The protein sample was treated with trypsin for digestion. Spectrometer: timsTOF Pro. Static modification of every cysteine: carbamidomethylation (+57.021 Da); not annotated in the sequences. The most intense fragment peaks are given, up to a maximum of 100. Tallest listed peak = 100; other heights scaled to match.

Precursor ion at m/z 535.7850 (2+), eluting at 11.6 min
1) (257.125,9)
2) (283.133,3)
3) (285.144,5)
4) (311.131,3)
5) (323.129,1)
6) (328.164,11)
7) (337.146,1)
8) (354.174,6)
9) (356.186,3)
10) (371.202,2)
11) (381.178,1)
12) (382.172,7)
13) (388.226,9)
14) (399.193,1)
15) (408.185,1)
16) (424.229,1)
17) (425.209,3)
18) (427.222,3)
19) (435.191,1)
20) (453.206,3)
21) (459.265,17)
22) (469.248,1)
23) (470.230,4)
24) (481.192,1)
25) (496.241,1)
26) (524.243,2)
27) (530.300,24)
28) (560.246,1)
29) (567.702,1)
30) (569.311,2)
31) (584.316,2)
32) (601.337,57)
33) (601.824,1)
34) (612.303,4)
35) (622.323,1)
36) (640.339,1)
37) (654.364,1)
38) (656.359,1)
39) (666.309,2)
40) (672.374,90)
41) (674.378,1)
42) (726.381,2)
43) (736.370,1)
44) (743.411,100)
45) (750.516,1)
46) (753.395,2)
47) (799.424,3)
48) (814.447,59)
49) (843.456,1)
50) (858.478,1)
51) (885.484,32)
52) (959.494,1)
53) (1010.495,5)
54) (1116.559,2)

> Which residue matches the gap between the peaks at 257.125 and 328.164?
Gap of 71.039 observed, consistent with residue mass 71.037 for alanine (A).

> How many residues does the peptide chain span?
Peptide length = 13 residues.

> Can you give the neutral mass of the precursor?
That works out to 1069.555 Da: (m/z − 1.00728) × 2.

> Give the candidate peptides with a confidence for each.
ANAAAAAAAAAAR - 0.99

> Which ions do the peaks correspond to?
  257.125 b3
  311.131 b4-NH3
  328.164 b4
  371.202 y4-NH3
  382.172 b5-NH3
  388.226 y4
  399.193 b5
  453.206 b6-NH3
  459.265 y5
  470.230 b6
  524.243 b7-NH3
  530.300 y6
  584.316 y7-NH3
  601.337 y7
  612.303 b8
  666.309 b9-NH3
  672.374 y8
  726.381 y9-NH3
  736.370 b10-H2O
  743.411 y9
  814.447 y10
  885.484 y11

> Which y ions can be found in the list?
y4, y5, y6, y7, y8, y9, y10 and y11.

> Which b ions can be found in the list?
b3, b4, b5, b6 and b8.

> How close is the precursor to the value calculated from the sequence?
The expected m/z is 535.7887, making the error -6.9 ppm.

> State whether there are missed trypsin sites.
Zero missed sites.